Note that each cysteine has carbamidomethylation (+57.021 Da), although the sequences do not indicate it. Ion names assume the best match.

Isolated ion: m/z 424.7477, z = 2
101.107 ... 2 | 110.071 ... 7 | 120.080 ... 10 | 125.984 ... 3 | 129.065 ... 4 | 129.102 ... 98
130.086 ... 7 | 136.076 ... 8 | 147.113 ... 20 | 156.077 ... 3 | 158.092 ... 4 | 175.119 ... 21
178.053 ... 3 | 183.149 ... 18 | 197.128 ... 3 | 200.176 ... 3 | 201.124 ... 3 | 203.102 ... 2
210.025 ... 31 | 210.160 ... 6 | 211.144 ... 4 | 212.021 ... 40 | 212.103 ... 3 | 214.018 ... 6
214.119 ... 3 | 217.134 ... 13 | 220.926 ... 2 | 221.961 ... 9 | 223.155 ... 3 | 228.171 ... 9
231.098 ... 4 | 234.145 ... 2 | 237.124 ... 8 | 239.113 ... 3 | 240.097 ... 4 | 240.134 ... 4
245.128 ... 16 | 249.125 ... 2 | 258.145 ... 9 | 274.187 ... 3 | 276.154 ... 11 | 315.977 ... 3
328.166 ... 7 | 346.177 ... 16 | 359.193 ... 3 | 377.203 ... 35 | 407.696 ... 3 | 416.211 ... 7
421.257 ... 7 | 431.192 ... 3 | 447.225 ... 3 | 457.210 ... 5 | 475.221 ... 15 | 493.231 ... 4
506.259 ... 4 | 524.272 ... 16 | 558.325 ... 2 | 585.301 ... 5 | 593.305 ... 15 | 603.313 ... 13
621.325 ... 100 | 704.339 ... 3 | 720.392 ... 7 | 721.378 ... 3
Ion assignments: {"101.107": "a1", "120.080": "immonium F", "129.102": "y1-18", "130.086": "y1-17", "147.113": "y1", "200.176": "a2", "210.160": "b2-18", "211.144": "b2-17", "228.171": "b2", "258.145": "y2-18", "276.154": "y2", "328.166": "int. PFT-18", "346.177": "int. PFT", "359.193": "y3-18", "377.203": "y3", "475.221": "int. PFTE", "506.259": "y4-18", "524.272": "y4", "603.313": "y5-18", "621.325": "y5", "720.392": "y6"}
Likeliest peptide: KVPFTEK
Confidence in the match: 99%
Close rivals: none
PTMs: none; Calculated monoisotopic mass: 847.4804 Da; Error: +0.6 ppm; Intensity explained: 57%; Protein: X-ray repair cross-complementing protein 6 (Xrcc6, P23475); Order not shown by the fragments: none

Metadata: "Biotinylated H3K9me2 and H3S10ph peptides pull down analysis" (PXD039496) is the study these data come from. The analysed material came from Mus musculus. The sample: strain: EGFP-SSC cell line; material: spermatogonial stem cell lysate; treatment: H3S10ph peptide bait; time: 48 h differentiation co-culture; extract: biotin-streptavidin peptide pull-down, on-bead digest. Proteolytic enzyme: trypsin. The instrument in this experiment was Orbitrap Fusion Lumos. Multiply charged fragments may be listed at their singly charged m/z, since the data were charge-deconvoluted.